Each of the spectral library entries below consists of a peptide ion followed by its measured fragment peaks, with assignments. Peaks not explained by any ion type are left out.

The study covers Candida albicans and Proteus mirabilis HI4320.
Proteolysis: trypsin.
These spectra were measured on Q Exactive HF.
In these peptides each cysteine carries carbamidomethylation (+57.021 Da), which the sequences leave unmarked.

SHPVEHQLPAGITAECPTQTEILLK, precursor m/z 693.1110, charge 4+
225.099 1.00 b2
147.113 0.32 y1
129.102 0.30 y1-H2O
133.044 0.28 imm(C(cam))
928.465 0.28 b8
1042.612 0.25 y9
226.119 0.24 internal PAG
704.378 0.23 internal PVEHQL
591.291 0.18 internal PVEHQ
130.086 0.16 y1-NH3
260.197 0.15 y2
815.374 0.14 b7
327.167 0.14 internal PTQ
373.282 0.13 y3
670.338 0.13 internal PTQTEI
197.103 0.13 a2
577.291 0.13 b11 2+
557.259 0.10 internal PTQTE
900.465 0.09 a8
844.517 0.09 y7
464.735 0.08 b8 2+
339.200 0.08 internal QLP
675.351 0.08 b13-H2O 2+
486.364 0.08 y4
687.319 0.07 b6
945.563 0.07 y8
408.194 0.07 b7 2+
344.183 0.07 internal TEI
309.157 0.07 internal PTQ-H2O
463.230 0.07 internal HPVE
Assignment confidence: 0.99

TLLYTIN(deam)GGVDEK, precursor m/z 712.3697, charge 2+
187.144 1.00 a2
215.139 0.55 b2
719.320 0.24 y7
136.076 0.22 imm(Y)
604.293 0.18 y6
249.159 0.10 internal LY-CO
258.145 0.10 y2-H2O
933.455 0.09 y9
129.103 0.09 y1-H2O
391.184 0.09 y3
328.225 0.08 b3
276.158 0.08 y2
147.113 0.07 y1
832.409 0.07 y8
360.192 0.06 internal LYT-H2O
277.156 0.05 internal LY
130.087 0.05 y1-NH3
329.146 0.05 internal N(deam)GGV
1096.510 0.04 y10
265.118 0.04 internal YT
378.204 0.04 internal LYT
547.271 0.04 y5
915.446 0.03 y9-H2O
373.171 0.03 y3-H2O
490.251 0.03 y4
1033.543 0.03 b10
230.078 0.02 internal N(deam)GG
197.129 0.02 b2-H2O
701.316 0.02 y7-H2O
310.215 0.02 b3-H2O
237.124 0.02 internal YT-CO
247.107 0.02 internal YT-H2O
702.305 0.02 y7-NH3
473.275 0.02 b4-H2O
245.077 0.02 internal DE
Assignment confidence: 0.99

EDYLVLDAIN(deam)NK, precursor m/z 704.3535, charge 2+
136.075 1.00 imm(Y)
245.076 0.44 b2
261.155 0.39 y2
376.181 0.24 y3
408.139 0.23 b3
227.065 0.21 b2-H2O
300.155 0.20 internal LDA
129.102 0.20 y1-H2O
185.164 0.16 internal LV-CO
277.154 0.13 internal YL
249.159 0.13 internal YL-CO
399.222 0.12 internal VLDA
229.118 0.12 internal LD
213.159 0.12 internal LV
390.129 0.09 b3-H2O
147.112 0.09 y1
358.170 0.08 y3-H2O
788.415 0.08 y7
217.082 0.07 a2
560.306 0.05 y5
328.186 0.05 internal VLD
675.338 0.05 y6
489.267 0.05 y4
187.070 0.05 internal DA
521.220 0.05 b4
887.484 0.05 y8
201.123 0.05 internal LD-CO
392.183 0.05 internal DYL
244.131 0.04 y2-NH3
359.158 0.04 y3-NH3
130.085 0.04 y1-NH3
Assignment confidence: 0.95

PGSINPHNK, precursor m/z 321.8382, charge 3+
129.102 1.00 y1-H2O
242.113 1.00 b3
155.081 0.84 b2
398.214 0.83 y3
495.266 0.82 y4
261.156 0.76 y2
147.113 0.66 y1
130.087 0.60 y1-NH3
224.103 0.60 b3-H2O
127.087 0.30 a2
349.161 0.28 internal NPH
327.203 0.27 a4
337.188 0.21 b4-H2O
244.128 0.18 y2-NH3
592.287 0.16 y5-NH3
609.310 0.13 y5
381.189 0.13 y3-NH3
477.257 0.12 y4-H2O
355.197 0.11 b4
214.120 0.10 a3
243.145 0.09 y2-H2O
Assignment confidence: 0.99